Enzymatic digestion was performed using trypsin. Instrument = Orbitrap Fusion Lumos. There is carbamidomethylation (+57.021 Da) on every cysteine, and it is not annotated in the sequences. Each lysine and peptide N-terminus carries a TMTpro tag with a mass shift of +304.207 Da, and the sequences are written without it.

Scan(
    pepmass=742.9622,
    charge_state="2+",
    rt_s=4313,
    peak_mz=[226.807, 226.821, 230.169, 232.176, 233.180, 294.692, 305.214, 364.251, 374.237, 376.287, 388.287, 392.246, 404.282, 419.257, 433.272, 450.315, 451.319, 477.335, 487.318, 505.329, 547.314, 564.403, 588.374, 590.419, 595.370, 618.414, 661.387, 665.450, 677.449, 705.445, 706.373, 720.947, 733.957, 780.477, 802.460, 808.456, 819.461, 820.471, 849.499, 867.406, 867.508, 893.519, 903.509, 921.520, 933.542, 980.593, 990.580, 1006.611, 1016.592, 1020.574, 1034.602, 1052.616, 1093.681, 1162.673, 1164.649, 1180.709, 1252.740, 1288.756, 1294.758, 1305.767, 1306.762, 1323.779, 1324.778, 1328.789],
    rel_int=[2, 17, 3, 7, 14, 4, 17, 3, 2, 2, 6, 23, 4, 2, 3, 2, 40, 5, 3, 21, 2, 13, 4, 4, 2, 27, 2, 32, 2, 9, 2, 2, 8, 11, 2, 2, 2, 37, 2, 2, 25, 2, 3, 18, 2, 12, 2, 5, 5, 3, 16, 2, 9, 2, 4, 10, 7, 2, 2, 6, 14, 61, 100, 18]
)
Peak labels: 305.214 tag ion, 364.251 a1, 392.246 b1, 451.319 y1, 477.335 a2, 487.318 b2-H2O, 505.329 b2, 564.403 y2, 590.419 a3, 618.414 b3, 665.450 y3, 677.449 a4, 705.445 b4, 733.957 p-H2O++, 780.477 y4, 802.460 b5-H2O, 820.471 b5, 849.499 y5-H2O, 867.508 y5, 893.519 a6, 903.509 b6-H2O, 921.520 b6, 980.593 y6, 1006.611 a7, 1016.592 b7-H2O, 1034.602 b7, 1093.681 y7
Peptide: SLLSDTLK (99%)
PTMs: only the fixed ones
Share of listed intensity explained: 52%
Measured neutral mass: 1483.910 Da
Order not fixed by the main ion series: none